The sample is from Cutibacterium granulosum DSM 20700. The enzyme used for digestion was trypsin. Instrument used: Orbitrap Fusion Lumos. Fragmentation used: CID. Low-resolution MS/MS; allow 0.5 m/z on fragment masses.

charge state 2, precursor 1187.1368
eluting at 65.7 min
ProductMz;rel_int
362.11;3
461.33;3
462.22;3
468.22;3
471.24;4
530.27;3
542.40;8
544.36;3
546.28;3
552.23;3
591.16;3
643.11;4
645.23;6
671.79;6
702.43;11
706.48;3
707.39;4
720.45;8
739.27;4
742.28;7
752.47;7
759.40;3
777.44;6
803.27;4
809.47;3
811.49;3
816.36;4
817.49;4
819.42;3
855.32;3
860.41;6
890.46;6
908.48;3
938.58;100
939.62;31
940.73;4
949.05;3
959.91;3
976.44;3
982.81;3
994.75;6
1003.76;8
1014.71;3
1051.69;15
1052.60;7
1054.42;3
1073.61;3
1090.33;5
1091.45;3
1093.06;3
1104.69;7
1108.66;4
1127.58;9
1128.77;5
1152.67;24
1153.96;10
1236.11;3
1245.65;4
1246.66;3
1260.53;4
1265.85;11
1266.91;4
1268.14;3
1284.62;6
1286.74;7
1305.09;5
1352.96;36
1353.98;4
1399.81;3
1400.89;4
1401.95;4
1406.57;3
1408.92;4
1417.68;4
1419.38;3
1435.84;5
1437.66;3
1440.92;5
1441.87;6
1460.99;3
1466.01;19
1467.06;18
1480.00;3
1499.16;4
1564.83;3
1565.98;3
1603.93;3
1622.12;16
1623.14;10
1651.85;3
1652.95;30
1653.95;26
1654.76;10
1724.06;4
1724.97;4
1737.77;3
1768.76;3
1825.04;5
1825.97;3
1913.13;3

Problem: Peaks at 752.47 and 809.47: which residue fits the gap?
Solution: Delta = 57.00; match: glycine (G) (residue mass 57.02).

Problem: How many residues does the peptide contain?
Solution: 23 residues long.

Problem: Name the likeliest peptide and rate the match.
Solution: ISADYSDGVLSLTIPVAEAAKPR - 99%

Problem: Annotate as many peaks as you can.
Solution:
471.24 → y4
542.40 → y5
752.47 → b7
809.47 → b8
890.46 → b9-18
908.48 → b9
938.58 → y9
939.62 → y9 iso1
1003.76 → b10-18
1051.69 → y10
1052.60 → y10 iso1
1108.66 → b11
1152.67 → y11
1265.85 → y12
1266.91 → y12 iso1
1352.96 → y13
1353.98 → y13 iso1
1435.84 → b14
1466.01 → y14
1467.06 → y14 iso1
1622.12 → y16
1623.14 → y16 iso1

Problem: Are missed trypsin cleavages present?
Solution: None were missed.

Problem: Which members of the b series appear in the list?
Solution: b7, b8, b9, b11 and b14.